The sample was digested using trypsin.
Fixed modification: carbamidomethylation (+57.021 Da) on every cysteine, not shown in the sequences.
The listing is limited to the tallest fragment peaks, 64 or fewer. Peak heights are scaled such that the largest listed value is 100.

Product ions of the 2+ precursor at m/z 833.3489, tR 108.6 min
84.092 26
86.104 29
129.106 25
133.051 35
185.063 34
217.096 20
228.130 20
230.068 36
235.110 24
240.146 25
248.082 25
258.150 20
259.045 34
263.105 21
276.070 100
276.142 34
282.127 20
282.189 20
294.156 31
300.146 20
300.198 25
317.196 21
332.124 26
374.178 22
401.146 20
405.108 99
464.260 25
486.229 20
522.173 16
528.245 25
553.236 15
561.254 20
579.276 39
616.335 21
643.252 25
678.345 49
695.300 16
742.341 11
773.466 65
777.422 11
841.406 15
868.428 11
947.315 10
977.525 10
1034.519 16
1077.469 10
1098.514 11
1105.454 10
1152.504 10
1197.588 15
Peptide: CDEYGSIVVDFSM[+15.9949]K [confident]
PTMs: oxidation on M13
Chemical formula: C71H108N16O26S2
Error: -13.8 ppm
Intensity explained: 32%
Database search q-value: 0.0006
Source protein: Thioredoxin reductase (trxB, P56431)
Residues: 257-270
Observed mass: 1664.683 Da
Residues the ladder does not order: C1-D2, G5-I7, F11-S12, M13-K14
Fragment assignments: 276.070 is b2 | 294.156 is y2 | 405.108 is b3 | 528.245 is y4 | 579.276 is y5-CH4SO | 643.252 is y5 | 678.345 is y6-CH4SO | 742.341 is y6 | 841.406 is y7 | 977.525 is y9-CH4SO | 1098.514 is y10